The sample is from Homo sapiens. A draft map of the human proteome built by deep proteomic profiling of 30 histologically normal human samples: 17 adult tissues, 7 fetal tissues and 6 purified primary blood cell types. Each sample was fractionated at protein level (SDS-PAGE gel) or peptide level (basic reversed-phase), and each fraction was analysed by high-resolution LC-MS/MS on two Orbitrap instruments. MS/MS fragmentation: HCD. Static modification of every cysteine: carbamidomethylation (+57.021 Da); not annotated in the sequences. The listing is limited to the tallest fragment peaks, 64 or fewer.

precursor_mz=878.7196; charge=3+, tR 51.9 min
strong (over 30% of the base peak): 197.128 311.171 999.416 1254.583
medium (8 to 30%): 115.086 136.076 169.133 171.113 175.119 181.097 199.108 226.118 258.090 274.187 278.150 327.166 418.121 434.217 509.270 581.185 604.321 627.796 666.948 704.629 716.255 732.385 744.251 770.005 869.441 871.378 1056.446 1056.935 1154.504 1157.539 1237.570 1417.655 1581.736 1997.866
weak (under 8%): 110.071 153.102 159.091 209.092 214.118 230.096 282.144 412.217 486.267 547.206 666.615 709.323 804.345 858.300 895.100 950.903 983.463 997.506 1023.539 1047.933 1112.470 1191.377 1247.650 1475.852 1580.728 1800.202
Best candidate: GAPTPVNPCCYYPCQHQGICVR
Confidence: almost certain
Formula: C111H168N34O33S4
Calculated mass: 2633.1396 Da
Precursor mass error: -1.0 ppm
Explained intensity: 77%
Bonds covered: 16 of 21
Protein: Prostaglandin G/H synthase 1 (PTGS1, P23219)
Protein positions: 27-48
Species: Homo sapiens
Interpreted peaks:
110.071 imm H
136.076 imm Y
169.133 internal PV-CO
171.113 internal GI
175.119 y1+
181.097 internal PT-H2O
197.128 internal PV
199.108 internal PT
214.118 internal VN
226.118 b3+
230.096 internal PC-CO
258.090 internal PC
274.187 y2+
311.171 internal PVN
327.166 b4+
412.217 internal TPVN
418.121 internal PCC
434.217 y3+
509.270 internal PTPVN
581.185 internal PCCY
604.321 y5+
627.796 y10++
709.323 y11++
732.385 y6+
744.251 internal PCCYY
869.441 y7+
950.903 y14++
997.506 y8+
999.416 y15++
1047.933 y16-NH3++
1056.446 y16++
1154.504 y18++
1157.539 y9+
1237.570 y10-NH3+
1254.583 y10+
1417.655 y11+
1580.728 y12+
1581.736 y12+ 13C